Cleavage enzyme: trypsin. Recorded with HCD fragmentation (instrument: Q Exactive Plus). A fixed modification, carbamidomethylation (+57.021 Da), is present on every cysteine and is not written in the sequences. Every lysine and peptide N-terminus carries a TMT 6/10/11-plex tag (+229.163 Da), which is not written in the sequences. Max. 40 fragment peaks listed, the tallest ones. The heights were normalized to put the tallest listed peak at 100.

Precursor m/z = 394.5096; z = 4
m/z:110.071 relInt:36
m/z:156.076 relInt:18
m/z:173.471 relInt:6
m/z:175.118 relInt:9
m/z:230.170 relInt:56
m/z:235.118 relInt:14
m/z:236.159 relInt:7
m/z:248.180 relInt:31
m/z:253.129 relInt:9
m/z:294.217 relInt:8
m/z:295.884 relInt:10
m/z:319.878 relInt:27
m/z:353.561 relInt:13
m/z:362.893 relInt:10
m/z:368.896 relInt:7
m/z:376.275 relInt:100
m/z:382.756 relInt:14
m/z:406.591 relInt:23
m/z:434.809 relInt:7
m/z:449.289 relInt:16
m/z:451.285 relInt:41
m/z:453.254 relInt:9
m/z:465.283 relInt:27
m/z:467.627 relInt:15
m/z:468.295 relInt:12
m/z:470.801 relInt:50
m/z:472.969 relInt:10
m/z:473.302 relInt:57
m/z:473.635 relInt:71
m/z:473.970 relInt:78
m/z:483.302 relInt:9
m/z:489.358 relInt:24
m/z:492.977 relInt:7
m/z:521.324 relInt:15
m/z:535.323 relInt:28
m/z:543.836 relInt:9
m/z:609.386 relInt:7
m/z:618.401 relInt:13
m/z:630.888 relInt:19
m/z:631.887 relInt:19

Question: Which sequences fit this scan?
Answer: KVRDEIK
Certainty: probable

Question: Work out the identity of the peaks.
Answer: intact tag 230.170, b1(2+) 294.217, b4(3+) 319.878, b5(3+) 362.893, y1 376.275, b4-NH3(2+) 470.801, y2 489.358, b5-NH3(2+) 535.323, b5(2+) 543.836, y3 618.401

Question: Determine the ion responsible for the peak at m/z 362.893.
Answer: Assignment for m/z 362.893: b5(3+), i.e. the first 5 residues (KVRDE), charge 3+.

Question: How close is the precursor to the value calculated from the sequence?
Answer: That is an error of -2.0 ppm, since the calculated m/z is 394.5104.